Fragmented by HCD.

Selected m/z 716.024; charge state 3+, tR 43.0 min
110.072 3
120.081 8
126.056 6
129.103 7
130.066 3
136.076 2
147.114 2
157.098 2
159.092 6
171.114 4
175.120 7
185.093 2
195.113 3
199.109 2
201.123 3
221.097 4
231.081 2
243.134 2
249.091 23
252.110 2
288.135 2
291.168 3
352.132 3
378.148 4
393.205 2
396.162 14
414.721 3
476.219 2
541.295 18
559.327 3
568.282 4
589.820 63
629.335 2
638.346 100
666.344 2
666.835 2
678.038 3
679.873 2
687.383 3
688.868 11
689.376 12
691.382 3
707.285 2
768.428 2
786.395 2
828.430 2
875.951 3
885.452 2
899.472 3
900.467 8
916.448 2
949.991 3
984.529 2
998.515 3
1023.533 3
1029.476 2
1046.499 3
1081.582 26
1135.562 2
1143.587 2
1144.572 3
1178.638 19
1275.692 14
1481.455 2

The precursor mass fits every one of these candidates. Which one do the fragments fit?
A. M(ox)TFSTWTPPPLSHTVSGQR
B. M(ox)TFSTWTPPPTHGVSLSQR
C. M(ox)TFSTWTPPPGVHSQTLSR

Which one? C, M(ox)TFSTWTPPPGVHSQTLSR.

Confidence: 99%
Annotated peaks:
| m/z | ion |
|---|---|
| 110.072 | immonium H |
| 120.081 | immonium F |
| 129.103 | internal-GV-CO |
| 157.098 | internal-GV |
| 159.092 | immonium W |
| 171.114 | internal-TP-CO |
| 175.120 | y1 |
| 185.093 | b2-CH4SO |
| 195.113 | internal-PP |
| 199.109 | internal-TP |
| 201.123 | internal-LS |
| 221.097 | a2 |
| 231.081 | b2-H2O |
| 249.091 | b2 |
| 288.135 | internal-TW |
| 378.148 | b3-H2O |
| 396.162 | b3 |
| 414.721 | y7²⁺ |
| 476.219 | internal-STWT |
| 541.295 | y10²⁺ |
| 589.820 | y11²⁺ |
| 629.335 | y12-H2O²⁺ |
| 638.346 | y12²⁺ |
| 679.873 | y13-H2O²⁺ |
| 688.868 | y13²⁺ |
| 689.376 | y13²⁺ iso1 |
| 691.382 | y6 |
| 828.430 | y7 |
| 875.951 | y16²⁺ |
| 984.529 | y9 |
| 1081.582 | y10 |
| 1178.638 | y11 |
| 1275.692 | y12 |